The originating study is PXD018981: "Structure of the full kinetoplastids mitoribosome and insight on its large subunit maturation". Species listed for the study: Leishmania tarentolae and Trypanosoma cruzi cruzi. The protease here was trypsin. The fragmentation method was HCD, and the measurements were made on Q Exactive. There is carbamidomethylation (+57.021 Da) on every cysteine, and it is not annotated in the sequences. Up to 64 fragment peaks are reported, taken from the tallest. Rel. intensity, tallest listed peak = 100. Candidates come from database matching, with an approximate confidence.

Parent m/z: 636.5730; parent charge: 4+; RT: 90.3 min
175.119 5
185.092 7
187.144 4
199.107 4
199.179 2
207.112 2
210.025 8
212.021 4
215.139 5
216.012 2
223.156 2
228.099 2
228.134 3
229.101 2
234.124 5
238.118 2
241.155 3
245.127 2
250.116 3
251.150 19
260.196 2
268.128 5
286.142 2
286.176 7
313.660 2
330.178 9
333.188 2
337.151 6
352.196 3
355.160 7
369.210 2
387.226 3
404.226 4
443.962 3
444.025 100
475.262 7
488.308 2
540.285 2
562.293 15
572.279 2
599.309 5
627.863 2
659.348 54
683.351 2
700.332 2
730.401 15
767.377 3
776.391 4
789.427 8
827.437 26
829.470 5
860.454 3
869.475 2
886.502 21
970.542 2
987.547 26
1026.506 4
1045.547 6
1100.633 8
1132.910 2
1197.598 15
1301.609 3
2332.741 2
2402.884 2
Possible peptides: {"LHTFIRDNAEPTSSFPAPSAATGR": 0.90}
Mods: none | Chemical formula: C111H171N33O36 | Cleavages seen: 10 of 23 | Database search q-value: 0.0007 | Species: Leishmania tarentolae | Specificity: one end was not made by the enzyme | Stretches of unproven order: L1-H2, F4-E10, P11-F15, P16-A17, T22-G23
Peak assignments: y1 175.119, y3 333.188, y4 404.226, y5 475.262, y6 562.293, y7 659.348, y7++ 330.178, y9 827.437, b2 251.150, b3 352.196, b10 1197.598, b10++ 599.309, a2 223.156, internal-PTS-H2O 268.128, internal-PTS 286.142